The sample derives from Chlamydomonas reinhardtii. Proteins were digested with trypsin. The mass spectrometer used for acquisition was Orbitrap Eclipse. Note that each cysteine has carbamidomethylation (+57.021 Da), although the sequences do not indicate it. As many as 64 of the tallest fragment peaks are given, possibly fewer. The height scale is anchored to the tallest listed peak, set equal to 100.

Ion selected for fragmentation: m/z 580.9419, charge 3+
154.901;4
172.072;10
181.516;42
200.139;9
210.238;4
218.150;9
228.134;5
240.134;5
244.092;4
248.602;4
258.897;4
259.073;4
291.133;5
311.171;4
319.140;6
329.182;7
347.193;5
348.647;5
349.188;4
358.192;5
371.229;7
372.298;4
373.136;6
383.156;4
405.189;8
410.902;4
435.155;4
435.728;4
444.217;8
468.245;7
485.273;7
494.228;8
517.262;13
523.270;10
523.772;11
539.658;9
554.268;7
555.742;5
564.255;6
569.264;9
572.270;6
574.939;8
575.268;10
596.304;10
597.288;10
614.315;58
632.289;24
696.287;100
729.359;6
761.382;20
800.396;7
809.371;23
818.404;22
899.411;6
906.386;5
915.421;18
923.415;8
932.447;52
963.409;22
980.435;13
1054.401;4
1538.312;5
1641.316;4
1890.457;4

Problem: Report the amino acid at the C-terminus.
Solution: K, lysine.

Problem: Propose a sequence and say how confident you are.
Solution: {"KLENEFGNLDSM(ox)EAK": "near certain"}

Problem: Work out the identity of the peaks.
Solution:
y2 218.150
y3 347.193
y4 494.228
y5²⁺ 291.133
y6 696.287
y6²⁺ 348.647
y7 809.371
y7²⁺ 405.189
y8 923.415
y9 980.435
y10²⁺ 564.255
b3 371.229
b4 485.273
b5 614.315
b6 761.382
b7 818.404
b8 932.447
b9²⁺ 523.270
y2-H2O 200.139
y3-H2O 329.182
y5-CH4SO 517.262
y6-CH4SO 632.289
y8-NH3 906.386
y9-NH3 963.409
y10-NH3²⁺ 555.742
b4-NH3 468.245
b5-H2O 596.304
b5-NH3 597.288
b7-H2O 800.396
b8-NH3 915.421
b10-NH3²⁺ 572.270
precursor-H2O³⁺ 574.939
precursor-NH3³⁺ 575.268
internal GN 172.072
internal NL 228.134
internal EN 244.092
internal FGN 319.140
internal ENE 373.136
internal SM(ox)EA 435.155
b9²⁺ 13C 523.772

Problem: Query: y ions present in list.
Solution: y2, y3, y4, y5, y6, y7, y8, y9 and y10.

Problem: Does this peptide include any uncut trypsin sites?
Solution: missed=1; after K1.

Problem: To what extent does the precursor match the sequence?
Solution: That is an error of +0.1 ppm, since the calculated m/z is 580.9418.

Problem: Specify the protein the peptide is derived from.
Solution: Coiled-coil domain-containing protein 39 (CCDC39, A8IQE0), residues 369 to 383; number of other genes with the same peptide: 1.